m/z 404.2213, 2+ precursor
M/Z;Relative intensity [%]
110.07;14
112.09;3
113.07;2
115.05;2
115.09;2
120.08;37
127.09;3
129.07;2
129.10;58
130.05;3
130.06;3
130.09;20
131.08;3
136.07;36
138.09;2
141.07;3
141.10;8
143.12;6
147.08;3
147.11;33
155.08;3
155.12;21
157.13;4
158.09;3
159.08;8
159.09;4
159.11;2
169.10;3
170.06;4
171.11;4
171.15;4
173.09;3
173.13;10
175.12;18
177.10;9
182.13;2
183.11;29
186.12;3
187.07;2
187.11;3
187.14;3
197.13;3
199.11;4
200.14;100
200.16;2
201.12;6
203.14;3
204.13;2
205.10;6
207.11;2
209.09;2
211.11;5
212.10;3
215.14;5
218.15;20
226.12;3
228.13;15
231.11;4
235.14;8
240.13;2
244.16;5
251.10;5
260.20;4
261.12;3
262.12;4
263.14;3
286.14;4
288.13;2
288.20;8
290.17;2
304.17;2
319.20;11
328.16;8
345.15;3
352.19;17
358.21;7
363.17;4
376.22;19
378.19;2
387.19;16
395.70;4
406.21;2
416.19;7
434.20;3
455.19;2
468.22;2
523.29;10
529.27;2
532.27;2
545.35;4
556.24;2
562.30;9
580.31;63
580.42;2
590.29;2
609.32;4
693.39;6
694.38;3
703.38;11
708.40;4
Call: NLGFGTAK (high)
Mods: none
Chemical formula: C36H58N10O11
Precursor error: -0.7 ppm
Matched intensity: 56%
Backbone bonds with an ion: 7 of 7
Observed mass: 806.428 Da
Termini: one end was not made by the enzyme
Matched peaks: 200.14 -> a2; 580.31 -> y6; 129.10 -> y1-H2O; 120.08 -> immonium F; 147.11 -> y1; 218.15 -> y2; 130.09 -> y1-NH3; 376.22 -> y4; 228.13 -> b2; 319.20 -> y3; 523.29 -> y5; 562.30 -> y6-H2O; 177.10 -> GF-CO internal; 159.08 -> GT internal; 358.21 -> y4-H2O; 201.12 -> y2-NH3; 693.39 -> y7; 205.10 -> GF internal; 143.12 -> LG-CO internal; 211.11 -> b2-NH3; 262.12 -> GFG internal; 171.11 -> LG internal; 363.17 -> GFGT internal; 395.70 -> precursor-NH3^2+; 173.09 -> TA internal; 141.07 -> GT-H2O internal; 155.08 -> TA-H2O internal; 131.08 -> GT-CO internal; 590.29 -> b6

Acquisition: Experimental condition: organism: human gut metagenome; material: feces (ex vivo cultured gut microbiota). Protease: trypsin. Acquisition details: instrument Orbitrap Exploris 480, fragmentation HCD.